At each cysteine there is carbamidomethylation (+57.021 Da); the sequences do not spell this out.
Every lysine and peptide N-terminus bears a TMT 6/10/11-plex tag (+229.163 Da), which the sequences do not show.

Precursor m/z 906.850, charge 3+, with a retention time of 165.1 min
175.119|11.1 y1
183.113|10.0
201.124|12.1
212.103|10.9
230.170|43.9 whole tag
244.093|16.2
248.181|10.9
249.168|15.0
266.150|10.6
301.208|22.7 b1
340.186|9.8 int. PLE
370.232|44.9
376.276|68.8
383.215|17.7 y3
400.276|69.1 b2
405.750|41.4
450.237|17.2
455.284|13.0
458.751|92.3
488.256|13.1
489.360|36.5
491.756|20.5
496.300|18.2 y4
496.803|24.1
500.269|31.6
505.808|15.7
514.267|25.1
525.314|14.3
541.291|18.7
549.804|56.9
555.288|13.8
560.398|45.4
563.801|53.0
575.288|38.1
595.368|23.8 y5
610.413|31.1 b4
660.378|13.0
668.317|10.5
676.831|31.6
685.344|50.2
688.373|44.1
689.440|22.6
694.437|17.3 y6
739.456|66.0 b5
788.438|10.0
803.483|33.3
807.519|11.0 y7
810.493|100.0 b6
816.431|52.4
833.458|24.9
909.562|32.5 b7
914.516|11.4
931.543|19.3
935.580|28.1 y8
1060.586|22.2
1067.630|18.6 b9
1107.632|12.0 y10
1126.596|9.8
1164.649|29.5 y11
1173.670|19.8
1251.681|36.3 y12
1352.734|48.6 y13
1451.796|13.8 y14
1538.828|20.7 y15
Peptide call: AVPLEAVTGLSVTSGGDQLVVLHAR (99%)
Modified residues: only the fixed ones
Chemical formula: C117[13C]4H205N32[15N]O37
Calculated mass: 2717.5279 Da
Matched intensity: 37%
Backbone bonds with an ion: 20 of 24
Measured neutral mass: 2717.528 Da
Residues whose order the peaks leave open: P3-L4, T8-G9, G16-D17, H23-A24

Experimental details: The biological source of the sample is Homo sapiens. Enzyme: trypsin. Instrument: Q Exactive (fragmentation by HCD).